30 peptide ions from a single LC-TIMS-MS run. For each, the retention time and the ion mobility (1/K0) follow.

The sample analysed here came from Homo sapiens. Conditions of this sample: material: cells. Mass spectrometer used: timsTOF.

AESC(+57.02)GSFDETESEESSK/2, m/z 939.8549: 14.4 min, 1/K0 1.095
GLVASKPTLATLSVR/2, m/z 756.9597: 44.0 min, 1/K0 1.092
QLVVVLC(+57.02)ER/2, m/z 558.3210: 46.0 min, 1/K0 0.900
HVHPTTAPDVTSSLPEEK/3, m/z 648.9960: 23.7 min, 1/K0 0.865
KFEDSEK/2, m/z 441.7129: 6.6 min, 1/K0 0.805
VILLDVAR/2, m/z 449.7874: 50.4 min, 1/K0 0.844
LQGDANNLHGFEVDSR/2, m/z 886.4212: 32.0 min, 1/K0 1.081
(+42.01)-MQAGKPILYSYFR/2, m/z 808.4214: 71.8 min, 1/K0 1.092
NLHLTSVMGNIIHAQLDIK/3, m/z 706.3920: 71.2 min, 1/K0 1.008
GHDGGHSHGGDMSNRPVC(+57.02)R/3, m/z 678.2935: 6.7 min, 1/K0 0.889
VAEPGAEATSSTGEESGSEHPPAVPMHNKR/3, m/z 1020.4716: 17.7 min, 1/K0 1.132
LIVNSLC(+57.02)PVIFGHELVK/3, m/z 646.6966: 76.6 min, 1/K0 0.943
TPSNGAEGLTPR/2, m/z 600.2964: 18.0 min, 1/K0 0.907
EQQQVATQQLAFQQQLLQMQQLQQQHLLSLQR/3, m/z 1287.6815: 79.0 min, 1/K0 1.222
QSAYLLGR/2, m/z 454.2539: 28.6 min, 1/K0 0.812
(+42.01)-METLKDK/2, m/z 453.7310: 21.8 min, 1/K0 0.812
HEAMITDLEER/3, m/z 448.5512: 22.8 min, 1/K0 0.775
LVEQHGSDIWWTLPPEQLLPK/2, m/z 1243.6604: 81.0 min, 1/K0 1.318
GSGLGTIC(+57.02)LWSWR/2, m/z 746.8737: 79.1 min, 1/K0 1.030
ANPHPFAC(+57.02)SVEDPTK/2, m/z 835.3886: 23.7 min, 1/K0 1.066
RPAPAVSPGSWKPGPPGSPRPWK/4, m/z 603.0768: 34.5 min, 1/K0 0.874
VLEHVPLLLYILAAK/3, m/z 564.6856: 87.5 min, 1/K0 0.865
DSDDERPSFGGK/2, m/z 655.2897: 12.8 min, 1/K0 0.940
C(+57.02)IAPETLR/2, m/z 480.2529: 24.5 min, 1/K0 0.840
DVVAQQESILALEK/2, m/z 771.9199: 56.3 min, 1/K0 1.049
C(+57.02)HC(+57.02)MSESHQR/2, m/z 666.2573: 4.6 min, 1/K0 0.944
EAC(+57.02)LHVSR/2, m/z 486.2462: 9.2 min, 1/K0 0.837
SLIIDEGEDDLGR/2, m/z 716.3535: 47.5 min, 1/K0 0.995
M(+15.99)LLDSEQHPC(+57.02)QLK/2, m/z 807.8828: 22.9 min, 1/K0 1.070
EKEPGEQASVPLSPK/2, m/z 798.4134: 21.2 min, 1/K0 1.032